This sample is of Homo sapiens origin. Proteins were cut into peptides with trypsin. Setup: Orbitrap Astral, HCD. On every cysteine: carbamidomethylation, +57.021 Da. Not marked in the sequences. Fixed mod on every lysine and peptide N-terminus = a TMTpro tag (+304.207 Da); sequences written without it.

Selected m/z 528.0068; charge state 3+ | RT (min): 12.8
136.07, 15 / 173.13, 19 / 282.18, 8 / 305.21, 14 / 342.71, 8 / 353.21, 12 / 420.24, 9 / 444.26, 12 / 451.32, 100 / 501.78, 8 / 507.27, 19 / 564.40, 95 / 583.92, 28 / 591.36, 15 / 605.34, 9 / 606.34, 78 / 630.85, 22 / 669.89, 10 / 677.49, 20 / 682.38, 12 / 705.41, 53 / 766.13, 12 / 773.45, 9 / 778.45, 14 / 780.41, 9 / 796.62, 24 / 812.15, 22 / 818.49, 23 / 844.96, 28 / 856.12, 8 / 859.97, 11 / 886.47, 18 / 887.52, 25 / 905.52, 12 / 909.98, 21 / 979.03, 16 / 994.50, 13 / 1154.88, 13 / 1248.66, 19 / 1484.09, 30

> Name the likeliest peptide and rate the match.
DSVVLSLLK
Assignment confidence: very high

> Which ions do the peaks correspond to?
- y1, 451.32
- y2, 564.40
- b3, 606.34
- b4, 705.41
- b6-H2O, 887.52
- b5, 818.49
- y3, 677.49
- b2, 507.27
- tag ion, 305.21
- b6, 905.52
- b1, 420.24

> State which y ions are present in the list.
y1, y2 and y3.